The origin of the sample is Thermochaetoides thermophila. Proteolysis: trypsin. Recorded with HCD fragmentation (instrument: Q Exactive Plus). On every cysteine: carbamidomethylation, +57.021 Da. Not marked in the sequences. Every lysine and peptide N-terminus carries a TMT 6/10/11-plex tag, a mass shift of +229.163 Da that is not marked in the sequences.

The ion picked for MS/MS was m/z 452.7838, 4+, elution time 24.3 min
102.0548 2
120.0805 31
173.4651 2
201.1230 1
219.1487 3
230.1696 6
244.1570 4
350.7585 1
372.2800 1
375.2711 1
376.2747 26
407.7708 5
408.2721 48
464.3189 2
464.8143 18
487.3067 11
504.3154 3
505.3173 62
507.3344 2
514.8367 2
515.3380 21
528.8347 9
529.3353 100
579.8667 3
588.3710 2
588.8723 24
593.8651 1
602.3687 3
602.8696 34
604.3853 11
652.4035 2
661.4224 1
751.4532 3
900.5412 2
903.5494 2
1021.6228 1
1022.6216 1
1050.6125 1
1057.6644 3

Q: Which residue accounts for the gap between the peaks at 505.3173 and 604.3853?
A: The step is 99.0680; valine (V) has residue mass 99.0684 and matches it.

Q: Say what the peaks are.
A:
* 102.05 = imm E
* 120.08 = imm F
* 230.17 = tag ion
* 244.16 = y2-18^2+
* 350.76 = b2^2+
* 376.27 = y1
* 408.27 = b3^2+
* 464.81 = b4^2+
* 487.31 = y2-18
* 505.32 = y2
* 529.34 = b5^2+
* 593.87 = b6-18^2+
* 602.87 = b6^2+
* 604.39 = y3
* 652.40 = b7^2+
* 751.45 = y4
* 1057.66 = b5

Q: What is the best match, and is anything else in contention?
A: LKDIEFVEK, confident